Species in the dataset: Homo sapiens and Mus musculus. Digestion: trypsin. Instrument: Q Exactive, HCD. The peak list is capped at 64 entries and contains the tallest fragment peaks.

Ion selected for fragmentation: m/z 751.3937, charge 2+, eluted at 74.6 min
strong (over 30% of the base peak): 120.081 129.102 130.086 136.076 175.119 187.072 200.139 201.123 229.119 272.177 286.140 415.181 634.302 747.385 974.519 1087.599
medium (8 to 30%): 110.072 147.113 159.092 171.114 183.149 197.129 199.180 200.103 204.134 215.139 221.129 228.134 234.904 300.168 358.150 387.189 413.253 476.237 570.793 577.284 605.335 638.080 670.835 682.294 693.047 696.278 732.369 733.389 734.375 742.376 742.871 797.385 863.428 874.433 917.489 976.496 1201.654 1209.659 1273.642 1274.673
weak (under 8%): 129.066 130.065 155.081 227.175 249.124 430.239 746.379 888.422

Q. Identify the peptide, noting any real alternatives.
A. DLGEIGGIIGTN[Deamidated]DVK (strong, 90%)

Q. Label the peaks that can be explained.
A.
* 129.102 = y_1-H2O
* 130.086 = y_1-NH3
* 147.113 = y_1
* 201.123 = a_2
* 228.134 = int(IGG)
* 229.119 = b_2
* 286.140 = b_3
* 387.189 = a_4
* 415.181 = b_4
* 476.237 = y_4
* 577.284 = y_5
* 634.302 = y_6
* 742.376 = precursor-H2O++
* 742.871 = precursor-NH3++
* 747.385 = y_7
* 917.489 = y_9
* 974.519 = y_10
* 1087.599 = y_11
* 1273.642 = y_13

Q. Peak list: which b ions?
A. b2, b3 and b4.

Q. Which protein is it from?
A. Kinesin heavy chain isoform 5C (KIF5C, O60282, Homo sapiens), residues 557 to 571 (other genes whose proteins hold it: 3).

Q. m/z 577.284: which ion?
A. The m/z 577.284 peak is y_5, meaning the last 5 residues (TNDVK), charge 1+.

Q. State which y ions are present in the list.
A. y1, y4, y5, y6, y7, y9, y10, y11 and y13.